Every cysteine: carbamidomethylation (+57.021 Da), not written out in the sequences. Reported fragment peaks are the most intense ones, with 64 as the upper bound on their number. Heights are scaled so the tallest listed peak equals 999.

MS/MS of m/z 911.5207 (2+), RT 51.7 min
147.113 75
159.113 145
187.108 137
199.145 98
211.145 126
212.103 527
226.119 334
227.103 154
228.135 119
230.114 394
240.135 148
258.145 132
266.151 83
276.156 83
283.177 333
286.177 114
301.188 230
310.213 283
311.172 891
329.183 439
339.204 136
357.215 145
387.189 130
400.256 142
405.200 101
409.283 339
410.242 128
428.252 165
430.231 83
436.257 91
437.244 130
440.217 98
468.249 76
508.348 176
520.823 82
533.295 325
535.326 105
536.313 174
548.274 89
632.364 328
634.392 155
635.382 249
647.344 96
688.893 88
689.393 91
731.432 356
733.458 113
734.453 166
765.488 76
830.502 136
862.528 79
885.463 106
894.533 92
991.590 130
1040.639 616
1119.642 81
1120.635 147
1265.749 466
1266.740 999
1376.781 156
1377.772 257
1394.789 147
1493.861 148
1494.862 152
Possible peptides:
1) AASVVQPQ(deam)PLVVVKEEK (prob. 0.85)
2) AASVVQ(deam)PQPLVVVKEEK (prob. 0.10)
Elemental formula: C82H140N20O26
Intensity explained: 78%
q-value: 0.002
Measured neutral mass: 1821.027 Da
Order not fixed by the main ion series: A1-S3, P7-Q8, P9-L10
Ion assignments, taking the likeliest candidate: y1 = 147.113, y2 = 276.156, y3 = 405.200, y4 = 533.295, y5 = 632.364, y6 = 731.432, y7 = 830.502, y9 = 1040.639, y9++ = 520.823, y11 = 1266.740, y12 = 1394.789, y13 = 1493.861, b3 = 230.114, b4 = 329.183, b5 = 428.252, y2-H2O = 258.145, y3-H2O = 387.189, y12-H2O = 1376.781, y12-NH3 = 1377.772, y12-H2O++ = 688.893, y12-NH3++ = 689.393, b3-H2O = 212.103, b4-H2O = 311.172, b5-H2O = 410.242, a4 = 301.188, a5 = 400.256, internal SV-CO = 159.113, internal SV = 187.108, internal VV = 199.145, internal PL = 211.145, internal QP = 226.119, internal PQ(deam) = 227.103, internal VQ = 228.135, internal SVV = 286.177, internal PLV = 310.213, internal VKE-H2O = 339.204, internal VKE = 357.215, internal PLVV = 409.283, internal PQ(deam)PL = 437.244, internal PLVVV = 508.348, internal PQ(deam)PLV = 536.313, internal PQ(deam)PLVV = 635.382, y13 iso1 = 1494.862

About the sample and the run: Sample: Homo sapiens. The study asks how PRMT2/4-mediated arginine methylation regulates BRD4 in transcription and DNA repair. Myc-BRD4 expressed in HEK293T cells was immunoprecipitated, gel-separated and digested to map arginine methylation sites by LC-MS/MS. Recorded for this sample: strain: HEK293T; material: Myc-BRD4 immunoprecipitate gel band; genotype: overexpression of Myc-BRD4. Proteolysis was carried out with trypsin. Data were collected with HCD fragmentation on Orbitrap Fusion Lumos.